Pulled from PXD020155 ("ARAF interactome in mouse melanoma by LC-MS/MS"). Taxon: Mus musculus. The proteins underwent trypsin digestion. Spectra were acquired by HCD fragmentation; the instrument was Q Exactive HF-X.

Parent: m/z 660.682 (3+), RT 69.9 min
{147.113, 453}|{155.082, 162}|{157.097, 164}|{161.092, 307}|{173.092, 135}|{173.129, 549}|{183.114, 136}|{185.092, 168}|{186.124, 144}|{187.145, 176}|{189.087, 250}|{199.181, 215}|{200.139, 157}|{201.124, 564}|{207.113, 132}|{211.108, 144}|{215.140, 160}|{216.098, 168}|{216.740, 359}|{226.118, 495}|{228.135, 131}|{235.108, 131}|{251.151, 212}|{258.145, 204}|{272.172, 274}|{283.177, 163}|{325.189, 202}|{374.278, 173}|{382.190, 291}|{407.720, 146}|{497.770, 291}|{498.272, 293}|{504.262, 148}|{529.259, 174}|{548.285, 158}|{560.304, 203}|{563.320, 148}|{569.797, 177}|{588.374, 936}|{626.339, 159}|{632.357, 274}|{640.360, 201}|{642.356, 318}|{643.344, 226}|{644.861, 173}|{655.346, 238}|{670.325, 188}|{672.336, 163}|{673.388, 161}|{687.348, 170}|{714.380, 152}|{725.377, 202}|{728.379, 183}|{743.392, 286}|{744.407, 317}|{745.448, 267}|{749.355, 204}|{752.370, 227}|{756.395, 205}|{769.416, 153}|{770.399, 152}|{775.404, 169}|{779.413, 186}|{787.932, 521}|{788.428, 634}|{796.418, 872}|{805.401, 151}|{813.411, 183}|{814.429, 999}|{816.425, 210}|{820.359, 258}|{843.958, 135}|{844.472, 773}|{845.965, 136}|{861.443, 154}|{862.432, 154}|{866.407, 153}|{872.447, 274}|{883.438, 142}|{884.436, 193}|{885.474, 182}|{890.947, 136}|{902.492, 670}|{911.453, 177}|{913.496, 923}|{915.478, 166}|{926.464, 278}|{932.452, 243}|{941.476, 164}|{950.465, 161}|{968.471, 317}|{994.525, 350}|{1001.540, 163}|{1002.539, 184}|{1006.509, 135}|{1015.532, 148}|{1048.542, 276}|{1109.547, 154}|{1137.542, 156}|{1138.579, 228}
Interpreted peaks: b7 = 814.429, y5 = 588.374, b8 = 913.496, b7-18 = 796.418, y1 = 147.113, y9 = 968.471, b3 = 382.190, b6 = 743.392, b6-18 = 725.377, y8 = 911.453, b4 = 529.259, y3 = 374.278, y9-18 = 950.465, b7^2 = 407.720
Match: MLHFLTAVVGSTC[Dioxidation]DVKVK, 75%
Measured neutral mass: 1979.024 Da